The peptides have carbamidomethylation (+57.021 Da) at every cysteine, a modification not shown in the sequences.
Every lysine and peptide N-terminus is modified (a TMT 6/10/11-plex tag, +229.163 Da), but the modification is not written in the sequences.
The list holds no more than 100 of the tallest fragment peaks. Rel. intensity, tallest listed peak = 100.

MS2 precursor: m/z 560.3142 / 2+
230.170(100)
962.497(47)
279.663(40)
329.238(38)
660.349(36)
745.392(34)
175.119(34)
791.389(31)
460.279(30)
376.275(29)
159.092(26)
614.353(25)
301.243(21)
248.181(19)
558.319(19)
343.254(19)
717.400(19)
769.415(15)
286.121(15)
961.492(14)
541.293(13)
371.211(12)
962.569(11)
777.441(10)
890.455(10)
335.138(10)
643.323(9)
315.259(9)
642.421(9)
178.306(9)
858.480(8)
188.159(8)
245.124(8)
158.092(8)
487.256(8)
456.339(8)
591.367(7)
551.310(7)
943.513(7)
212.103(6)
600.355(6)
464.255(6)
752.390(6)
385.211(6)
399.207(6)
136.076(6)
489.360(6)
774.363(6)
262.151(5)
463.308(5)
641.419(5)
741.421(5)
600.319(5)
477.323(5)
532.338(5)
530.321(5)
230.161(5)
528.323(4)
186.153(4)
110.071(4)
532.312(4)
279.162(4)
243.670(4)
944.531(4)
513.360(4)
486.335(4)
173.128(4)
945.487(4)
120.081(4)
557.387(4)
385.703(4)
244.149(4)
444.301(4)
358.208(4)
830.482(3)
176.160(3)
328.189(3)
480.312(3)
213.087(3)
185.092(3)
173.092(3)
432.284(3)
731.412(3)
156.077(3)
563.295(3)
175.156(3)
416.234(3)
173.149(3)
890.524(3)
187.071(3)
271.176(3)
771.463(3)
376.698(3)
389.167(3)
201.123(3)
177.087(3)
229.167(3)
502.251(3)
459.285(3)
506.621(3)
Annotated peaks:
- y1-NH3, 158.09
- y1, 175.12
- tag ion, 230.17
- y2-NH3, 245.12
- y2, 262.15
- int MPG, 286.12
- a1, 301.24
- b1, 329.24
- y3-NH3, 358.21
- int PGMI, 399.21
- a2, 432.28
- b2, 460.28
- prec-H2O^2+, 551.31
- y5, 563.30
- b4, 614.35
- y6-NH3, 643.32
- y6, 660.35
- a5, 717.40
- b5, 745.39
- y7-NH3, 774.36
- y7, 791.39
- a6, 830.48
- b6, 858.48
First choice: VMPGMISR - 99%
Mods: only the fixed ones | Precursor error: -0.4 ppm | Bond coverage: 7 of 7 | Termini: one end was not made by the enzyme | Residues whose order the peaks leave open: none

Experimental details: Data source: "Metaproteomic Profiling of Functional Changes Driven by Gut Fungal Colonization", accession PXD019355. The origin of the sample is Mus musculus. Jejunal tissue lysed by bead-beating, trypsin digested, TMT 6-plex labelled, C18 nanoLC 120 min gradient, Orbitrap Fusion Lumos with MS2 and MS3 (SPS) acquisition. Sample details: material: jejunal tissue. Protease used: trypsin. The spectra come from Orbitrap Fusion Lumos, and fragmentation was by HCD.